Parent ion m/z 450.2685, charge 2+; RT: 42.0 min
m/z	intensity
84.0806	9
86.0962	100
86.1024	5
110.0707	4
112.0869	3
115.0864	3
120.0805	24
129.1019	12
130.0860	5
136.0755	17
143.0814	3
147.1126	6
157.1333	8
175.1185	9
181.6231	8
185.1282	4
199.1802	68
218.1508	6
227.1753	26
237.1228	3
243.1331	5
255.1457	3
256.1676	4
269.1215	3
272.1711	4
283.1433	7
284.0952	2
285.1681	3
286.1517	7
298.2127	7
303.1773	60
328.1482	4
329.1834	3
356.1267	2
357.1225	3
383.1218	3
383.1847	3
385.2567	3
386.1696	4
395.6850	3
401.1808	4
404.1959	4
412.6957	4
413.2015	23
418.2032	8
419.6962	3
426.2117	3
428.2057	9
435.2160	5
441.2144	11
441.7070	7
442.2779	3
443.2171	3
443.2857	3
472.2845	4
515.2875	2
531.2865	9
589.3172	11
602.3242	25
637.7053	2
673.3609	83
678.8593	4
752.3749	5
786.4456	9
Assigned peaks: 86.10 L/I immonium | 673.36 y6 | 199.18 a2 | 303.18 y2 | 227.18 b2 | 602.32 y5 | 786.45 y7 | 175.12 y1 | 531.29 y4 | 157.13 int LA-CO | 418.20 y3 | 298.21 b3 | 286.15 y2-NH3 | 185.13 int LA | 401.18 y3-NH3 | 115.09 int AA-CO | 112.09 R-NH3 immonium | 285.17 y2-H2O | 143.08 int AA
Proposed peptide: LLAAIDQR, probability 99%
Monoisotopic mass: 898.5236 Da; Mass error: -1.3 ppm; Bonds covered: 7 of 7; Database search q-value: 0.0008; Observed mass: 898.522 Da

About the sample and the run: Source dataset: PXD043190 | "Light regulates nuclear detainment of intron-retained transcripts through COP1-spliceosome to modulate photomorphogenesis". Sample organism: Arabidopsis thaliana. Sample conditions: genotype: DCS3 overexpression (HA tag); treatment: immunoprecipitation bait DCS3 (HA tag). Enzyme: trypsin. The fragmentation method was HCD, and the measurements were made on Orbitrap Fusion.